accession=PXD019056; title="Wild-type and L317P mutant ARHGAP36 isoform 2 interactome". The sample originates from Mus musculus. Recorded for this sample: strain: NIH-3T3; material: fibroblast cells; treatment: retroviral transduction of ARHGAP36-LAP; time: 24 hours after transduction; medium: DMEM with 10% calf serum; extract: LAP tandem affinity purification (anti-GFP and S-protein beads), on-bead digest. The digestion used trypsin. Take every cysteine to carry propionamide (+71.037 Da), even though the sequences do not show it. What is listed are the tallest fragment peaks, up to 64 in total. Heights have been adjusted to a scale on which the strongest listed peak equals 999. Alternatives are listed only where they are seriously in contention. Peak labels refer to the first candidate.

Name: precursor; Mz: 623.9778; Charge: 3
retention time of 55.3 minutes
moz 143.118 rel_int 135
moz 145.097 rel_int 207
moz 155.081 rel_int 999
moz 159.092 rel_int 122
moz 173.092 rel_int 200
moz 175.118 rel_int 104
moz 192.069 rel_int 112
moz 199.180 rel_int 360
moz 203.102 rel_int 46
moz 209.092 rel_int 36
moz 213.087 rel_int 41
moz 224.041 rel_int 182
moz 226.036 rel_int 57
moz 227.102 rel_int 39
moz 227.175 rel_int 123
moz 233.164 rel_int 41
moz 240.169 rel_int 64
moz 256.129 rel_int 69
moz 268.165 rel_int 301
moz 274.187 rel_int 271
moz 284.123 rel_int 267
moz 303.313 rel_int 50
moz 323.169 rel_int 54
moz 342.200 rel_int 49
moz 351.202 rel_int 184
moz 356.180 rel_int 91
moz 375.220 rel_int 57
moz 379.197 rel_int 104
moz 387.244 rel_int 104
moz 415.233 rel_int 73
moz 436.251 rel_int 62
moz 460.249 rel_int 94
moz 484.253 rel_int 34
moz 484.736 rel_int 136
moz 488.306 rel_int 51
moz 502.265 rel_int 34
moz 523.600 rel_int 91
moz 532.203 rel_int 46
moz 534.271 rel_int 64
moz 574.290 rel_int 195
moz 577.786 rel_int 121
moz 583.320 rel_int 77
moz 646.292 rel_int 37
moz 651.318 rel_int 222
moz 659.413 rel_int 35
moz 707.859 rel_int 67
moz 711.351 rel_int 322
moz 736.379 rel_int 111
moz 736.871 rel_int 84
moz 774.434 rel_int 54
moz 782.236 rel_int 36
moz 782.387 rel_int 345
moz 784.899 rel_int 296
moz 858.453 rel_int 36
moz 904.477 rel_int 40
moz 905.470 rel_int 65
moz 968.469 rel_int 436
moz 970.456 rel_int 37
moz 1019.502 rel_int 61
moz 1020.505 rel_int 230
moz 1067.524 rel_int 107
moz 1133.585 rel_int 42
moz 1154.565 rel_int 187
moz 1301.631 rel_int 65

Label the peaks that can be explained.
{"175.118": "y1 +R", "274.187": "y2 +V", "460.249": "y4 +GE", "574.290": "y5 +N", "711.351": "y6 +H", "356.180": "y6^2", "782.387": "y7 +A", "968.469": "y8 +W", "484.736": "y8^2", "1067.524": "y9 +V", "534.271": "y9^2", "1154.565": "y10 +S", "577.786": "y10^2", "1301.631": "y11 +F", "651.318": "y11^2", "707.859": "y12^2 +L", "736.379": "y13^2 +G", "784.899": "y14^2 +P", "523.600": "y14^3", "173.092": "b2 +AT", "155.081": "b2-18", "284.123": "b3-18", "145.097": "a2", "209.092": "int. EP-18", "227.102": "int. EP", "268.165": "int. PGL", "415.233": "int. PGLF", "502.265": "int. PGLFS", "159.092": "W immonium"}

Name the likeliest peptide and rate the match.
ATEPGLFSVWAHNGEVR
Est. probability: 0.99
Likely also present: LLDMDGIIVEK (2+), giving b2 227.175, b3 342.200, y3 375.220, y4 488.306, y8 904.477, y9 1019.502